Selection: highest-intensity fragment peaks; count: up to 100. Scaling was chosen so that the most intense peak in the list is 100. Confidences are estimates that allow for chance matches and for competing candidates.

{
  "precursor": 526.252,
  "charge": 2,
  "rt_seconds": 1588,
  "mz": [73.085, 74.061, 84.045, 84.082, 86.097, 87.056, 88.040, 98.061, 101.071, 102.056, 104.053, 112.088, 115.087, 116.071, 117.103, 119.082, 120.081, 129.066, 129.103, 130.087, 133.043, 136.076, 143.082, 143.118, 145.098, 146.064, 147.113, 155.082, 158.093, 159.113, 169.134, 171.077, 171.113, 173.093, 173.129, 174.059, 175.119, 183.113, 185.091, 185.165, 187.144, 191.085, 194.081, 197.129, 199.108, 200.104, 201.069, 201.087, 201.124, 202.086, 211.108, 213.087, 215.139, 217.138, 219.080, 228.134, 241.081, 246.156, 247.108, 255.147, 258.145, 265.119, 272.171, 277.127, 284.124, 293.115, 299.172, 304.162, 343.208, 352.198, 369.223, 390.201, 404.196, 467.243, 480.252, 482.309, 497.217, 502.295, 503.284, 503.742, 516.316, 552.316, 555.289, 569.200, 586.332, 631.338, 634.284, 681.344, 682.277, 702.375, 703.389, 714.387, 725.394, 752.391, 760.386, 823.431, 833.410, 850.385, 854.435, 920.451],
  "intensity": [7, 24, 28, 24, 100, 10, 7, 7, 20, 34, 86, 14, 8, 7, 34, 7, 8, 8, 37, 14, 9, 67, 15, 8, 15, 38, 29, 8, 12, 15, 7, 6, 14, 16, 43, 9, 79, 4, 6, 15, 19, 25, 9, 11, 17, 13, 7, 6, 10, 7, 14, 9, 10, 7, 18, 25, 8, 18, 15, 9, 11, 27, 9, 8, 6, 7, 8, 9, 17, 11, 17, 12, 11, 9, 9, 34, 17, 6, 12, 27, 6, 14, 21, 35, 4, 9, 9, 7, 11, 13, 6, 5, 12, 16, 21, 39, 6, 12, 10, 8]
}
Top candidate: MSMAQLNEK, 99%
Mods: none
Formula: C42H74N12O15S2
Calculated monoisotopic mass: 1050.4838 Da
Intensity explained: 30%
Cleavages seen: 7 of 8
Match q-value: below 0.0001
Protein: RNA helicase (DHX9, A0ABI7WE28)
Precursor neutral mass: 1050.489 Da
Peak annotations: 86.097 [imm. L/I] | 104.053 [imm. M] | 129.103 [y1-H2O+] | 102.056 [imm. E] | 147.113 [y1+] | 84.045 [imm. E-H2O] | 191.085 [a2+] | 84.082 [imm. K-NH3] | 101.071 [imm. Q] | 219.080 [b2+] | 130.087 [y1-NH3+] | 702.375 [y6+] | 503.284 [y4+] | 390.201 [y3+] | 258.145 [y2-H2O+] | 87.056 [imm. N] | 631.338 [y5+] | 920.451 [y8+] | 201.069 [b2-H2O+] | 833.410 [y7+]

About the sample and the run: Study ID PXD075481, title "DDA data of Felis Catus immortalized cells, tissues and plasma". Sample species: Felis catus. Sample details: material: brain tissue; health: healthy. Peptides were produced with trypsin as the protease. MS instrument: Q Exactive HF | fragmentation: HCD.